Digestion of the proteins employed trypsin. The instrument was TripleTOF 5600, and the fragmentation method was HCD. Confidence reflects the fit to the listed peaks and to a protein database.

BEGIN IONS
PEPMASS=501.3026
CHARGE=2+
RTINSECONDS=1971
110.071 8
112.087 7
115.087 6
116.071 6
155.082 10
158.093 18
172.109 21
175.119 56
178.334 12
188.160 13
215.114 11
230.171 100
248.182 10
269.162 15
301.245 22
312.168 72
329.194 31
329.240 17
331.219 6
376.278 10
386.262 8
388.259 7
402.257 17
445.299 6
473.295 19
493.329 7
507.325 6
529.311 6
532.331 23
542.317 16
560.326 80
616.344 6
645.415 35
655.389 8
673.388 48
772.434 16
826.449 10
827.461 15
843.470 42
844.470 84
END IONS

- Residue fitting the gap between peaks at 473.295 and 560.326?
  The gap is 87.031, which matches serine (S), residue mass 87.032.

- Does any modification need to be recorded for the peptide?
  Yes, it is modified: a TMT 6/10/11-plex tag on the N-terminus.

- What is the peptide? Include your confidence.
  {"(tmt)-VGSSLPGR": 0.99}

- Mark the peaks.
  imm. R-NH3 at 112.087, PG internal at 155.082, y1-NH3 at 158.093, y1 at 175.119, y2-NH3 at 215.114, tag ion at 230.171, a1 at 301.245, y3-NH3 at 312.168, y3 at 329.194, b1 at 329.240, b2 at 386.262, a3 at 445.299, b3 at 473.295, y5 at 529.311, a4 at 532.331, b4-H2O at 542.317, b4 at 560.326, y6 at 616.344

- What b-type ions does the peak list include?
  b1, b2, b3 and b4.